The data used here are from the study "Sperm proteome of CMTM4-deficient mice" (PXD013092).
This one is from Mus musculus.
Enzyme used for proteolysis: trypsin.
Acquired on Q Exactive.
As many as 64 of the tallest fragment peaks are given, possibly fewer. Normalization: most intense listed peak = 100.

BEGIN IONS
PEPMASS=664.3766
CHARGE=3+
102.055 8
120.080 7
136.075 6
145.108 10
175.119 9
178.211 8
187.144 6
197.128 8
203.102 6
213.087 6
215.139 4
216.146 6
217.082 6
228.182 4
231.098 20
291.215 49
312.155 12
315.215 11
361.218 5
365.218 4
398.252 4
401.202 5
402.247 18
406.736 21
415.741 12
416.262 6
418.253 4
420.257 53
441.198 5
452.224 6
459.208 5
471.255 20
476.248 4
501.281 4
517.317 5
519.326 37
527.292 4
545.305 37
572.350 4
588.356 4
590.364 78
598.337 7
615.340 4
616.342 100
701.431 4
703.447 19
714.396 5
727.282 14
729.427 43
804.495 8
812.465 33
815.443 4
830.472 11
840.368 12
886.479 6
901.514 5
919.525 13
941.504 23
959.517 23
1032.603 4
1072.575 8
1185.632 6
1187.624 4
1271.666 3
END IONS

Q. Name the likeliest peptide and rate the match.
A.
  [iTRAQ4plex]-AVTEAITEIDTIAVEK[iTRAQ4plex], 99%

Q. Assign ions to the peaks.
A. 291.215 (y1) | 420.257 (y2) | 519.326 (y3) | 590.364 (y4) | 703.447 (y5) | 804.495 (y6) | 919.525 (y7) | 1032.603 (y8) | 216.146 (b1) | 315.215 (b2) | 416.262 (b3) | 545.305 (b4) | 616.342 (b5) | 729.427 (b6) | 830.472 (b7) | 959.517 (b8) | 1187.624 (b10) | 402.247 (y2-H2O) | 572.350 (y4-H2O) | 901.514 (y7-H2O) | 398.252 (b3-H2O) | 527.292 (b4-H2O) | 598.337 (b5-H2O) | 812.465 (b7-H2O) | 941.504 (b8-H2O) | 701.431 (a6) | 187.144 (internal-IT-CO) | 197.128 (internal-IT-H2O) | 203.102 (internal-TE-CO) | 213.087 (internal-TE-H2O) | 215.139 (internal-IT) | 217.082 (internal-DT) | 231.098 (internal-TE) | 401.202 (internal-VTEA) | 459.208 (internal-TEID) | 102.055 (E immonium) | 145.108 (tag ion)

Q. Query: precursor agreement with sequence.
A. We calculate m/z 664.3765, so the error is +0.1 ppm.

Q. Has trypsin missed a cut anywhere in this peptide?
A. There are none.